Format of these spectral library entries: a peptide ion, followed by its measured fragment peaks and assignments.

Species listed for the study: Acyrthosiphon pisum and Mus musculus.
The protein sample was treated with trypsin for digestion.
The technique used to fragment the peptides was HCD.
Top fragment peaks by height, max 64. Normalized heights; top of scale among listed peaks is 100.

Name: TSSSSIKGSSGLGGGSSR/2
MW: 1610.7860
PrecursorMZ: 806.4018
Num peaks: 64
110.071 2
116.616 3
129.102 16
157.061 2 internal SS-H2O
161.092 4 a2
171.076 3 b2-H2O
175.071 2 internal SS
175.119 4 y1
178.053 3
189.087 6 b2
210.025 1
226.082 2
240.098 2
242.186 3 internal IK
244.093 6
258.109 6 b3-H2O
262.151 1 y2
276.119 2 b3
313.114 2
327.130 3
331.125 3
345.141 4 b4-H2O
357.177 2
379.125 3
396.151 7
404.178 1
414.162 13
432.173 10 b5-H2O
450.183 3 b5
463.226 2 y5
503.220 2 y6-NH3
509.236 3
516.266 2 y12-H2O++
517.262 1
520.247 9 y6
525.270 17 y12++
527.246 4
535.272 3 a6
545.257 4 b6-H2O
563.267 1 b6
581.812 3 y13++
625.329 3 y14++
633.331 3 y7
668.844 4 y15++
690.353 9 y8
712.360 7 y16++
742.428 8
748.382 3 b8
755.876 5 y17++
777.385 12 y9
784.387 1
788.390 3
797.394 7 precursor-H2O++
864.417 18 y10
903.427 5 y11-H2O
904.416 3 y11-NH3
921.438 100 y11
1031.523 4 y12-H2O
1032.508 4 y12-NH3
1049.533 66 y12
1162.618 13 y13
1249.650 10 y14
1336.682 5 y15
1423.712 4 y16
Confidence: high, 99%

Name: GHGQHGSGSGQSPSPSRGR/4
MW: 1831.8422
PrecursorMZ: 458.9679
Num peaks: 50
110.071 9 Imm-H
112.991 18
113.998 13
122.071 2
142.006 2
143.014 7
149.045 1
156.009 3
167.055 1
167.093 4 a2
178.053 1
178.061 3
187.107 1
190.981 2
195.088 6 b2
210.025 3
212.021 1
216.609 2
221.084 1
225.043 2
232.007 32
233.015 4
236.606 1
239.095 2
240.167 1
245.120 5
248.039 1
249.010 3
250.009 2
250.018 100
259.117 2 b5++
280.982 6
281.990 1
299.062 2
352.032 26
378.709 1 y7++
401.007 12
422.225 3 y8++
441.026 2
485.235 2 y15+++
514.765 2 y10++
535.249 1
555.299 2 y5-NH3
558.280 2 y11++
586.792 3 y12++
630.308 3 y13++
649.815 1 y14-H2O++
658.819 8 y14++
739.384 3 y7-NH3
826.417 2 y8-NH3
Confidence: high, 99%